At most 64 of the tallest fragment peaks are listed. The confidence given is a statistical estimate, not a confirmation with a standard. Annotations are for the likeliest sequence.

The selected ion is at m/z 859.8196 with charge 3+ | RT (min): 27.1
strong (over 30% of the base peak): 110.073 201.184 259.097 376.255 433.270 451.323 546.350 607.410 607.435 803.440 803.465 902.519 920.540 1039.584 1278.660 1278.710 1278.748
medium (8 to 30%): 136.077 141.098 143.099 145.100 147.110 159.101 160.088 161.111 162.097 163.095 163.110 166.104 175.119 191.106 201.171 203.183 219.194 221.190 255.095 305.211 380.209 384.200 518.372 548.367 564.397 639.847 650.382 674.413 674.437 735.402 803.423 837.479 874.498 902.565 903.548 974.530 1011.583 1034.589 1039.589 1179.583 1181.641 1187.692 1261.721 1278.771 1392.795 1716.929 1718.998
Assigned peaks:
- 175.119: y1
- 607.410: y2
- 920.540: y5
- 1034.589: y6
- 1181.641: y7
- 1278.710: y8
- 639.847: y8²⁺
- 376.255: b1
- 433.270: b2
- 546.350: b3
- 674.413: b4
- 803.465: b5
- 902.519: b6
- 1039.584: b7
- 650.382: b9²⁺
- 1011.583: a7
- 384.200: int(VHF)
- 110.073: imm(H)
- 305.211: tag ion
Match: (+304.21)-AGIQEVHFLPFNPTDK(+304.21)R
Probability: 99%
Not ruled out: -
Elemental formula: C104[13C]14H185N31[15N]2O31
Share of listed intensity explained: 45%
Cleavages seen: 13 of 16
Measured neutral mass: 2576.437 Da
Residues whose order the peaks leave open: F8-L9, P13-D15

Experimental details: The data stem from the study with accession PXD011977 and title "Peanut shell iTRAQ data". The specimen is from Arachis hypogaea. Experimental condition: run type: fraction series; material: shell; extract: high-pH reversed-phase peptide fraction; itraq channels: mixed treatment conditions. Enzyme used for proteolysis: trypsin. What were the spectra measured on? TripleTOF 5600.